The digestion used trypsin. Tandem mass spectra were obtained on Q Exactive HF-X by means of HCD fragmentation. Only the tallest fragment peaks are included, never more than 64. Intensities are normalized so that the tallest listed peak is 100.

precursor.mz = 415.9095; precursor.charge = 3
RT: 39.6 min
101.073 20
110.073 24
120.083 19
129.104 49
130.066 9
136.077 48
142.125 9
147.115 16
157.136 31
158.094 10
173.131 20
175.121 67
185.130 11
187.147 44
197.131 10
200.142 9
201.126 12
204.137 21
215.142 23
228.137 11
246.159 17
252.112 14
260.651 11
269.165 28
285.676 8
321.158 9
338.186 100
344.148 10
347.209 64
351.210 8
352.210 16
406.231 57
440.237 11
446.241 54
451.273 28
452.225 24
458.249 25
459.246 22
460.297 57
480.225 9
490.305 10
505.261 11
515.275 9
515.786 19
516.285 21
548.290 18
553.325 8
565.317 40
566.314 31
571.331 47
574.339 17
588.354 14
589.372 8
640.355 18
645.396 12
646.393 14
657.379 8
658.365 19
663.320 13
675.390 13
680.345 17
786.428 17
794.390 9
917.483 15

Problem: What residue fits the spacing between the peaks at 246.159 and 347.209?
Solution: The difference is 101.050, which corresponds to threonine (T), residue mass 101.048.

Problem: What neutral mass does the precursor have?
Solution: A neutral mass of 1244.707 Da follows from (m/z − 1.00728) × 3.

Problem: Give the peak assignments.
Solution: y1 +R at 175.121, y2 +A at 246.159, y3 +T at 347.209, y4 +L at 460.297, y5 +Q at 588.354, y6 +S at 675.390, b4 at 458.249, b5 +L at 571.331, b6 +S at 658.365, b7 +Q at 786.428, y1-NH3 at 158.094, y5-H2O(2+) at 285.676, y6-H2O at 657.379, b4-H2O at 440.237, b5-H2O at 553.325, b6-H2O at 640.355, immonium Q at 101.073

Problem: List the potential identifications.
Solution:
* KPMTLSQLTAR (prob. 99%)
Further peaks fit a co-eluting peptide: SLHNLDNLYR (3+, m/z 415.56): b2 at 201.126, b3 at 338.186, y3 at 451.273, b5 at 565.317, b6 at 680.345, b7 at 794.390